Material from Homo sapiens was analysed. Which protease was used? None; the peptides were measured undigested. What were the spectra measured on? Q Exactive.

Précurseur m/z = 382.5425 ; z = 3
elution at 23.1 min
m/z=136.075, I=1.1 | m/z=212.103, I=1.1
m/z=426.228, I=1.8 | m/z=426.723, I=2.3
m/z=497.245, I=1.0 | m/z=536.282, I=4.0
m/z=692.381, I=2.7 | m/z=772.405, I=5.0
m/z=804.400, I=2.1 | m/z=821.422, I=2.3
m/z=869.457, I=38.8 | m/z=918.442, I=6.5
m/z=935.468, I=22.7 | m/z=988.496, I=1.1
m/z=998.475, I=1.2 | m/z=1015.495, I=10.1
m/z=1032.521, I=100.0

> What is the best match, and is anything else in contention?
IPNERPTRY
ID confidence: high

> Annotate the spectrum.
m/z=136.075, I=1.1 Imm-Y | m/z=212.103, I=1.1 internal PN
m/z=426.228, I=1.8 unassigned | m/z=426.723, I=2.3 unassigned
m/z=497.245, I=1.0 internal PNER | m/z=536.282, I=4.0 y4
m/z=692.381, I=2.7 y5 | m/z=772.405, I=5.0 unassigned
m/z=804.400, I=2.1 y6-NH3 | m/z=821.422, I=2.3 y6
m/z=869.457, I=38.8 unassigned | m/z=918.442, I=6.5 y7-NH3
m/z=935.468, I=22.7 y7 | m/z=988.496, I=1.1 unassigned
m/z=998.475, I=1.2 unassigned | m/z=1015.495, I=10.1 y8-NH3
m/z=1032.521, I=100.0 y8

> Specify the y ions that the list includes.
y4, y5, y6, y7 and y8.

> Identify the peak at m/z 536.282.
The peak at m/z 536.282 comes from y4, that is, the last 4 residues (PTRY), charge 1+.